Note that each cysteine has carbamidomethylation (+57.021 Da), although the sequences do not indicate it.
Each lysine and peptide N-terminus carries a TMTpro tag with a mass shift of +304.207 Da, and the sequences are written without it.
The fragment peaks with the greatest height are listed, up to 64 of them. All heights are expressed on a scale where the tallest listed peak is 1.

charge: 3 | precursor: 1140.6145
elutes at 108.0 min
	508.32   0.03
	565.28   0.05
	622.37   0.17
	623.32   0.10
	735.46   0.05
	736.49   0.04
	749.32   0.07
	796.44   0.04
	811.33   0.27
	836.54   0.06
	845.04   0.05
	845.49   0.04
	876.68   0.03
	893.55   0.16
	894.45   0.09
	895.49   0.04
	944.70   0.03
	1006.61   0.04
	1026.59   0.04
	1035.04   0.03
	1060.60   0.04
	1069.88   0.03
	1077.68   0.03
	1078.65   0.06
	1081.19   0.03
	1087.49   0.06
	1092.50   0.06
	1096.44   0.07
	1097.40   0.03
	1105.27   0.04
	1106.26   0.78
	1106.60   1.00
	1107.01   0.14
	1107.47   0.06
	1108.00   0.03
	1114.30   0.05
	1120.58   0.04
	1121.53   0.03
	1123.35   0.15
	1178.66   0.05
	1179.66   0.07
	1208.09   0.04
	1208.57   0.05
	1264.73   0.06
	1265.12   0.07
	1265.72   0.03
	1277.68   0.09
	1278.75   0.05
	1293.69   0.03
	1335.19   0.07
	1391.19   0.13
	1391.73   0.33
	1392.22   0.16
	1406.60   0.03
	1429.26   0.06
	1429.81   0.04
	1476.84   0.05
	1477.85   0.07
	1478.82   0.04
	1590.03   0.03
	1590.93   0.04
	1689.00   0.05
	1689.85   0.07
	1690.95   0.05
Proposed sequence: EATTSIDGVVGAALVDYTSGMALGTIGGGK, high
PTMs: only the fixed ones
Formula: C136[13C]14H249N33[15N]4O50S
Matched intensity: 37%
Cleavages seen: 14 of 29
Order not shown by the fragments: E1-V9, G11-A13, D16-G20, G29-K30
Peak annotations:
508.32 y2
565.28 y3
622.37 y4
735.46 y5
836.54 y6
893.55 y7
1006.61 y8
1077.68 y9
1178.66 b9
1277.68 b10
1476.84 b13
1590.03 b14
1689.00 b15
845.04 b15 2+
1106.60 b20 2+
1060.60 y9-NH3
1391.19 b26-H2O 2+ or b26-NH3 2+
894.45 y7 isotope
1278.75 b10 isotope

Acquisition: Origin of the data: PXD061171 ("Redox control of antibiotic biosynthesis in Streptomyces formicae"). Source organism: Streptomyces formicae. The sample: material: whole-cell biomass; medium: SFM agar; time: 5 days growth. The protease here was trypsin. Instrument and fragmentation method: Orbitrap Eclipse, CID. The fragment scans are low resolution (about ±0.5 m/z).